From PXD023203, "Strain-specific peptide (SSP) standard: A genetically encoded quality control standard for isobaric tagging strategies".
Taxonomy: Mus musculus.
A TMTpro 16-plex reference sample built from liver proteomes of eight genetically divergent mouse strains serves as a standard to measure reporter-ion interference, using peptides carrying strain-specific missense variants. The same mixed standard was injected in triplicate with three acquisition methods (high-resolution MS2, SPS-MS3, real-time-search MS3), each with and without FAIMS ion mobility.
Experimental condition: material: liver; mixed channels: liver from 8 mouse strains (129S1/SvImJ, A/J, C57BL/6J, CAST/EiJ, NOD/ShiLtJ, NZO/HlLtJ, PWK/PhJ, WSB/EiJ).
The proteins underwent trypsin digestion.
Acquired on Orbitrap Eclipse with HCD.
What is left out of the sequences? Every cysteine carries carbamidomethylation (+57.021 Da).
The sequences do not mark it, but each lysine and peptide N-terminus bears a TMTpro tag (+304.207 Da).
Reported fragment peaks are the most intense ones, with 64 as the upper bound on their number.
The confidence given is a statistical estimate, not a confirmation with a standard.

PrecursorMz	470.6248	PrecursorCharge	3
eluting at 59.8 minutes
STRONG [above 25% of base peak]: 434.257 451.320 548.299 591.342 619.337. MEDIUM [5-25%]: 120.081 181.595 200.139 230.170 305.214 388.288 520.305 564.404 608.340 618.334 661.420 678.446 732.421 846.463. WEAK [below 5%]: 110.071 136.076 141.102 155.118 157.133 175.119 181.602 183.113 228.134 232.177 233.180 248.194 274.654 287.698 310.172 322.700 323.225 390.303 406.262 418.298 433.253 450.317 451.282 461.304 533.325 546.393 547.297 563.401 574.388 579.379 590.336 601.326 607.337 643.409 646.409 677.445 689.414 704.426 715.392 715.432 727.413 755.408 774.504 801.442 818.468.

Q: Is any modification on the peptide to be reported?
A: None to report.

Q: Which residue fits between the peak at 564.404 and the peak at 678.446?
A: The distance between the peaks is 114.042, which fits the residue mass of asparagine (N), 114.043.

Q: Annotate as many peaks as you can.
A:
  451.320 y1
  564.404 y2
  678.446 y3
  434.257 b1
  548.299 b2
  619.337 b3
  732.421 b4
  846.463 b5
  546.393 y2-H2O
  661.420 y3-NH3
  774.504 y4-NH3
  601.326 b3-H2O
  715.392 b4-NH3
  406.262 a1
  520.305 a2
  591.342 a3
  704.426 a4
  818.468 a5
  200.139 internal LN-CO
  228.134 internal LN
  305.214 whole tag

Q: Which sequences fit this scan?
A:
#1 ENALNLK	high, 99%

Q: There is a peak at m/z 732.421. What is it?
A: At m/z 732.421: b4, corresponding to the first 4 residues (ENAL), charge 1+.

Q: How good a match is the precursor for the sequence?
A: The m/z calculates to 470.6251, so the error is -0.7 ppm.

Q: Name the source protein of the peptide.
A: Phosphoenolpyruvate carboxykinase, cytosolic [GTP] (Pck1, Q9Z2V4), residues 561 to 567.

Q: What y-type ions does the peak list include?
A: y1, y2 and y3.